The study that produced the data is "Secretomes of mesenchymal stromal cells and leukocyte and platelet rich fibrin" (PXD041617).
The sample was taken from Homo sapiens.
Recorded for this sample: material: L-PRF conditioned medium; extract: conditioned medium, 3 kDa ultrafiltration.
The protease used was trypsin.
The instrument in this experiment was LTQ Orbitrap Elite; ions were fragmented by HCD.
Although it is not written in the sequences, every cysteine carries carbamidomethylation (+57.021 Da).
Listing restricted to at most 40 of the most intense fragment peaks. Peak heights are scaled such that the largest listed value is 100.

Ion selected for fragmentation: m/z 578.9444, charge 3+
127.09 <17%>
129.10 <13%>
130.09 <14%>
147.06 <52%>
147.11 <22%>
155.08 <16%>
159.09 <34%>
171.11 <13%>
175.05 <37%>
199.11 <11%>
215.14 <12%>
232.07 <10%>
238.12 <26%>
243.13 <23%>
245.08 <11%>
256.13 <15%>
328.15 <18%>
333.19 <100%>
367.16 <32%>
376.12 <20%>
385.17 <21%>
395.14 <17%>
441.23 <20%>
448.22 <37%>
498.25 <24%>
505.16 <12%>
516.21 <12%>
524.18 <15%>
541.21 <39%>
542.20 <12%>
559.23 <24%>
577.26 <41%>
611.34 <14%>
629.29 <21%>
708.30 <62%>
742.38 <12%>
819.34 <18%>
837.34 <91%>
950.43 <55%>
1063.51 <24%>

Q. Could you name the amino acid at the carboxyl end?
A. Lysine, K.

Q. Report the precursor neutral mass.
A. Taking the proton mass 1.00728 off the m/z and then multiplying by 3 gives 1733.811 Da.

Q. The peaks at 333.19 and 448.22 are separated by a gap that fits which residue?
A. The gap equals 115.03 and corresponds to aspartate (D), which has a residue mass of 115.03.

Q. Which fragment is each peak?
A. internal-GP-CO at 127.09, y1-H2O at 129.10, y1-NH3 at 130.09, a1 at 147.06, y1 at 147.11, internal-GP at 155.08, imm. W at 159.09, internal-PT-CO at 171.11, b1 at 175.05, internal-PT at 199.11, internal-EL-CO at 215.14, b2 at 232.07, internal-GPT-H2O at 238.12, internal-EL at 243.13, internal-ED at 245.08, internal-GPT at 256.13, internal-PTE at 328.15, y2 at 333.19, internal-MED at 376.12, internal-GPTE at 385.17, internal-PTEL at 441.23, y3 at 448.22, internal-EMED at 505.16, b5-H2O at 541.21, b5 at 559.23, y4 at 577.26, y5 at 708.30, y6-H2O at 819.34, y6 at 837.34, y7 at 950.43, y8 at 1063.51

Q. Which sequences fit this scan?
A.
1. (carb)-MGPTELLIEMEDWK	90%